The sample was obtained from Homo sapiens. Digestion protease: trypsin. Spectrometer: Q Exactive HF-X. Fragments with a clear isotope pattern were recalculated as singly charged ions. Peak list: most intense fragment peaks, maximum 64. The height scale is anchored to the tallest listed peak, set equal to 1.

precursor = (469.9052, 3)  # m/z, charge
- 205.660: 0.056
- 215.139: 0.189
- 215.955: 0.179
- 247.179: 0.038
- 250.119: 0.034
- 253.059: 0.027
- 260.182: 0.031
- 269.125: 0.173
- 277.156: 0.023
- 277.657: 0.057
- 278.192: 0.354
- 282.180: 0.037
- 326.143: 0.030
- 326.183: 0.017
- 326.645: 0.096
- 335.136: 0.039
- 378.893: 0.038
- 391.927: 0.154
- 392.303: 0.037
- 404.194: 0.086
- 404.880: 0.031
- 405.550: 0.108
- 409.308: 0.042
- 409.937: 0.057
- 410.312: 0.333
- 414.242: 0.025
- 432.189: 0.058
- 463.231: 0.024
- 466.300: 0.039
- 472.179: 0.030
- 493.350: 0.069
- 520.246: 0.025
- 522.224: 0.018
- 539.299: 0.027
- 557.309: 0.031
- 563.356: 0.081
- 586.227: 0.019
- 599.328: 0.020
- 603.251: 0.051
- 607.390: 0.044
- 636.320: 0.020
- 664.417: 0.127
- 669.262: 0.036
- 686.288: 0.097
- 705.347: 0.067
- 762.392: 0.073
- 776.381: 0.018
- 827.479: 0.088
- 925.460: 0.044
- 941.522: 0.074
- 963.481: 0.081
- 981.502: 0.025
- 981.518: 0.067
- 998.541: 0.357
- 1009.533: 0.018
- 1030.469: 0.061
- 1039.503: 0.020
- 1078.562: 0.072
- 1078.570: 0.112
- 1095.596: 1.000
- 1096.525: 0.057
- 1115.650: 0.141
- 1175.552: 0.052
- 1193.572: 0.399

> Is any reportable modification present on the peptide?
Affirmative: phosphorylation on T9, a heavy SILAC label on R11 and a SILAC label on K12.

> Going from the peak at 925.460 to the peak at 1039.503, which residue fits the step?
Between the peaks lies a gap of 114.043, matching asparagine (N), for which the residue mass is 114.043.

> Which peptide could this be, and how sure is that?
ITPGNYGNT[Phospho]PR[Label:13C(6)]K[Label:2H(4)] (99%)

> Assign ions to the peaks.
y3++ at 205.660, b2 at 215.139, y4-H3PO4++ at 247.179, int(PR[Label:13C(6)]) at 260.182, int(PGN) at 269.125, int(GNY) at 335.136, y3-H2O at 392.303, y3 at 410.312, y7-H3PO4++ at 414.242, int(PGNY) at 432.189, y7++ at 463.231, y4-H3PO4 at 493.350, int(PGNYGN) at 603.251, y5-H3PO4 at 607.390, y6-H3PO4 at 664.417, y6 at 762.392, y7-H3PO4 at 827.479, y7 at 925.460, y8-H3PO4 at 941.522, y9-H3PO4 at 998.541, y8 at 1039.503, y10-H3PO4 at 1095.596, y9 at 1096.525, y10-H2O at 1175.552, y10 at 1193.572